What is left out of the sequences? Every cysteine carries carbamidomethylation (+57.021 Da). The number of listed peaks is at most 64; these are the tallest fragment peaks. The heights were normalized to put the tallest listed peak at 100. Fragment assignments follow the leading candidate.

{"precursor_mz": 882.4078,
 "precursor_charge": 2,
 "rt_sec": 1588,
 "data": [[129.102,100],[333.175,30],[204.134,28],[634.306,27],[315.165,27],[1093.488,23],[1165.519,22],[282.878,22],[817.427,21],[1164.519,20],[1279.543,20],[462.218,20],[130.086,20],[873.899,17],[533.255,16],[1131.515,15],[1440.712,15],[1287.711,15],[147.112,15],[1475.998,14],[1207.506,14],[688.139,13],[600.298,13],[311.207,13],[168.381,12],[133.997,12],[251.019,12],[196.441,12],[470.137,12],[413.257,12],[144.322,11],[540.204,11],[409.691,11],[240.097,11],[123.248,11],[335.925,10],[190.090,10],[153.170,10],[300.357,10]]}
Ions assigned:
| m/z | ion |
|---|---|
| 147.112 | y1 |
| 204.134 | y2 |
| 333.175 | y3 |
| 462.218 | y4 |
| 533.255 | y5 |
| 634.306 | y6 |
| 1093.488 | y10 |
| 1164.519 | y11 |
| 1279.543 | y12 |
| 600.298 | b5 |
| 129.102 | y1-H2O |
| 130.086 | y1-NH3 |
| 315.165 | y3-H2O |
| 873.899 | precursor-NH3 2+ |
| 1165.519 | y11 M+1 |
Sequences that fit:
#1 KVEQDAGCLETAEEGK | almost certain, 99%
Mods: only the fixed ones | Mass error: -1.9 ppm | Matched intensity: 56% | Backbone bonds with an ion: 9 of 15 | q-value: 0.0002 | Protein match: Myosin-9 (MYH9, A0A671YF00) | Protein's organism: Sparus aurata | Precursor neutral mass: 1762.801 Da | Order not shown by the fragments: K1-Q4, G7-E10

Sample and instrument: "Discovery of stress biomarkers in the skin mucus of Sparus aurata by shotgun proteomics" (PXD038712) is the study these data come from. The sample derives from Sparus aurata. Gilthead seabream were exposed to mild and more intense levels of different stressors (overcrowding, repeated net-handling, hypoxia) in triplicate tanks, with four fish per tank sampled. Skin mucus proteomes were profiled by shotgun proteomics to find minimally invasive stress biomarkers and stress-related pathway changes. Sample conditions: material: skin mucus; treatment: hypoxia. Protease: trypsin. Acquisition instrument: Q Exactive.